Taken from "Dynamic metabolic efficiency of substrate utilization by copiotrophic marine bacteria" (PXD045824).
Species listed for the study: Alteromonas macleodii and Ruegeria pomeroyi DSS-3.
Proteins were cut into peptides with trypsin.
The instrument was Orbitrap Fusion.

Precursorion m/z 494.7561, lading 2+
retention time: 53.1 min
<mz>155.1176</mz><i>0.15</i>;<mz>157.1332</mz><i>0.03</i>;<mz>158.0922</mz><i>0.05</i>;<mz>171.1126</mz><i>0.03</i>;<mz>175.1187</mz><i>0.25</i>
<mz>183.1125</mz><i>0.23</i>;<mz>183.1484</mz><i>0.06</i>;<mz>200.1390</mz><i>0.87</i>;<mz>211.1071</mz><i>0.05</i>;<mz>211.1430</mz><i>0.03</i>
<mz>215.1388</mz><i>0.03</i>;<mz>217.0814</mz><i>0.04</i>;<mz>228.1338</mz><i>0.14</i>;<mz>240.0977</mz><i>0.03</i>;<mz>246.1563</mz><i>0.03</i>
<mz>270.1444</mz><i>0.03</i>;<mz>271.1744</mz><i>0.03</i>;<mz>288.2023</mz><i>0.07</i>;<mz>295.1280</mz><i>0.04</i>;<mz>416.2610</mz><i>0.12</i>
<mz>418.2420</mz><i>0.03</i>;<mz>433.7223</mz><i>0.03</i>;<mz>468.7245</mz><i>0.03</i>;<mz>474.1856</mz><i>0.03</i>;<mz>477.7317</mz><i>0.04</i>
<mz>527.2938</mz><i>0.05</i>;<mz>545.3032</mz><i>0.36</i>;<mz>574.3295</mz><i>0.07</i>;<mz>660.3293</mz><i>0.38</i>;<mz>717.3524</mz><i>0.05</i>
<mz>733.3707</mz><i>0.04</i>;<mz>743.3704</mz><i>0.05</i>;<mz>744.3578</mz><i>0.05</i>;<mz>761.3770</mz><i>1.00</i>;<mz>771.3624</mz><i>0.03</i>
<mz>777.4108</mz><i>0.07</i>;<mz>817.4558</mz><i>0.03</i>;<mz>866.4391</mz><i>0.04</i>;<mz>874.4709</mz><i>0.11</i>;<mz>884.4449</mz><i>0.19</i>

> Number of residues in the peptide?
8 residues long.

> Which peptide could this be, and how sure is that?
NLTDEQLR (confidence 0.99)

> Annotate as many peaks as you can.
761.3770 = y6, 200.1390 = a2, 660.3293 = y5, 545.3032 = y4, 175.1187 = y1, 228.1338 = b2, 416.2610 = y3, 288.2023 = y2, 211.1071 = b2-NH3, 158.0922 = y1-NH3, 527.2938 = y4-H2O, 744.3578 = y6-NH3, 743.3704 = y6-H2O, 217.0814 = TD internal, 271.1744 = y2-NH3, 215.1388 = LT internal, 474.1856 = TDEQ internal

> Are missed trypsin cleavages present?
No missed cleavages.

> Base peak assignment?
mz=761.3770; ion=y6; description=the last 6 residues (TDEQLR), charge 1+